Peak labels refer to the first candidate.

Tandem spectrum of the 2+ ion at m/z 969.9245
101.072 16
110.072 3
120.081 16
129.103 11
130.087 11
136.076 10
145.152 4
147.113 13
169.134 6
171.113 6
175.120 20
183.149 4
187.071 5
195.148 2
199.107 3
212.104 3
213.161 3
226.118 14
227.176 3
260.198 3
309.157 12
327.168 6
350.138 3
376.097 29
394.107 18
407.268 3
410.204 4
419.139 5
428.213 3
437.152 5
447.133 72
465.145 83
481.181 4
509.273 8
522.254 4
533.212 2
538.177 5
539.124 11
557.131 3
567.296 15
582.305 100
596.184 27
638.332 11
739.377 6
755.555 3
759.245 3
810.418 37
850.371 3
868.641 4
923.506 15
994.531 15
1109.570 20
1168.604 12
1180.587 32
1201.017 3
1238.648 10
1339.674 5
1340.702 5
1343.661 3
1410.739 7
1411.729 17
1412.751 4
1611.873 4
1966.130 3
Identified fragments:
- 120.081: F immonium
- 129.103: y_1-H2O
- 130.087: y_1-NH3
- 136.076: Y immonium
- 147.113: y_1
- 187.071: internal AD
- 260.198: y_2
- 350.138: internal YAD
- 376.097: b_3-H2O
- 394.107: b_3
- 407.268: y_3
- 437.152: a_4
- 447.133: b_4-H2O
- 465.145: b_4
- 567.296: y_4
- 596.184: b_5
- 638.332: y_5
- 739.377: y_6
- 759.245: b_6
- 810.418: y_7
- 923.506: y_8
- 994.531: y_9
- 1109.570: y_10
- 1180.587: y_11
- 1343.661: y_12
Plausible peptides:
1. C[Pyro-carbamidomethyl]YSAMYADALATAC[Carbamidomethyl]FIK 0.70
2. another sequence or form 0.30
Neutral mass: 1937.834 Da

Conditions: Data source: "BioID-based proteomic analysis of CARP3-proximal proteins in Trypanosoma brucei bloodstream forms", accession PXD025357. The sample analysed here came from Trypanosoma brucei. Experimental condition: material: cells; time: bloodstream form. The proteins underwent trypsin digestion. Run on Q Exactive. These are deconvoluted peaks, so an ion of higher charge, the precursor included, can appear at its 1+ m/z.